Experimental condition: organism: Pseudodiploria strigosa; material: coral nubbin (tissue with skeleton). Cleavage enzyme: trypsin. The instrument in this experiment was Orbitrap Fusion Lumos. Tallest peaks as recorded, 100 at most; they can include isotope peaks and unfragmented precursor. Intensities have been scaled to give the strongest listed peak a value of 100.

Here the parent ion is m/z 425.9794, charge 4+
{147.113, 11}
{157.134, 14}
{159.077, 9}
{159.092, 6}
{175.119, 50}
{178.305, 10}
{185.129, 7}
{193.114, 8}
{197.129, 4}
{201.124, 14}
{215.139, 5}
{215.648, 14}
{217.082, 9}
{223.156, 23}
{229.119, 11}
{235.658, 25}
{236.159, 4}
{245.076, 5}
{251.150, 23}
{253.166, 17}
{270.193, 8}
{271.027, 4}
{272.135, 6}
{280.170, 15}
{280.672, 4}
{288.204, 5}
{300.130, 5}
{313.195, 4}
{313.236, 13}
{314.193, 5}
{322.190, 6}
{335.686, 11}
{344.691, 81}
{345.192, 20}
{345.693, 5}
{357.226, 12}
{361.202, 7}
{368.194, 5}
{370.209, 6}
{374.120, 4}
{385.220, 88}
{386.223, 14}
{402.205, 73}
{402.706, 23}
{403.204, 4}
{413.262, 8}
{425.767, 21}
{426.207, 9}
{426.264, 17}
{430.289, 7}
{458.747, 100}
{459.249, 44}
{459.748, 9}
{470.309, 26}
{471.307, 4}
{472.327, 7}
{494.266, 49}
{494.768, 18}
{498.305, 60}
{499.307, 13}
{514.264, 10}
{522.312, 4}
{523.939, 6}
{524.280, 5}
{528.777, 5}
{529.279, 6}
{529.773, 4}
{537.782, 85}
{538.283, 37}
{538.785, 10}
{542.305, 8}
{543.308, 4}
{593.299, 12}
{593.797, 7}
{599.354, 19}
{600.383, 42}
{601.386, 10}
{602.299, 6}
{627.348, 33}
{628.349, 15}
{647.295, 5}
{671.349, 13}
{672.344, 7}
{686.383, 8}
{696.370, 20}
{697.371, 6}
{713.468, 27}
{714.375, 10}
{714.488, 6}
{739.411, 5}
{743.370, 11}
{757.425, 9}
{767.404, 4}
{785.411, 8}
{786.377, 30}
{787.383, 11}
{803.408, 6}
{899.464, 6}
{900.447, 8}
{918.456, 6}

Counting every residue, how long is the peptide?
14 residues.

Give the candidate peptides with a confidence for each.
- IRDLESALDEEVRR: almost certain

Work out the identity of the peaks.
175.119 -> y1; 430.289 -> y3; 215.648 -> y3++; 280.170 -> y4++; 344.691 -> y5++; 803.408 -> y6; 402.205 -> y6++; 458.747 -> y7++; 494.266 -> y8++; 537.782 -> y9++; 602.299 -> y10++; 270.193 -> b2; 385.220 -> b3; 193.114 -> b3++; 498.305 -> b4; 627.348 -> b5; 714.375 -> b6; 785.411 -> b7; 314.193 -> y2-NH3; 413.262 -> y3-NH3; 542.305 -> y4-NH3; 671.349 -> y5-NH3; 335.686 -> y5-H2O++; 786.377 -> y6-NH3; 899.464 -> y7-NH3; 528.777 -> y9-H2O++; 593.299 -> y10-H2O++; 253.166 -> b2-NH3; 368.194 -> b3-NH3; 696.370 -> b6-H2O; 767.404 -> b7-H2O; 357.226 -> a3; 470.309 -> a4; 599.354 -> a5; 686.383 -> a6; 757.425 -> a7; 157.134 -> int(AL-CO); 159.077 -> int(SA); 185.129 -> int(AL); 201.124 -> int(DL-CO); 217.082 -> int(ES); 229.119 -> int(DL); 245.076 -> int(DE); 272.135 -> int(RD); 374.120 -> int(DEE); 514.264 -> int(RDLE); 280.672 -> y4++ isotope; 345.192 -> y5++ isotope; 345.693 -> y5++ 2nd isotope; 386.223 -> b3 isotope; 402.706 -> y6++ isotope; 403.204 -> y6++ 2nd isotope; 459.249 -> y7++ isotope; 459.748 -> y7++ 2nd isotope; 494.768 -> y8++ isotope; 499.307 -> b4 isotope; 529.279 -> y9-H2O++ isotope; 538.283 -> y9++ isotope; 538.785 -> y9++ 2nd isotope; 543.308 -> y4-NH3 isotope; 593.797 -> y10-H2O++ isotope; 628.349 -> b5 isotope; 697.371 -> b6-H2O isotope; 787.383 -> y6-NH3 isotope

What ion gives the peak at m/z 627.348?
m/z 627.348 is assigned as b5, that is, the first 5 residues (IRDLE), charge 1+.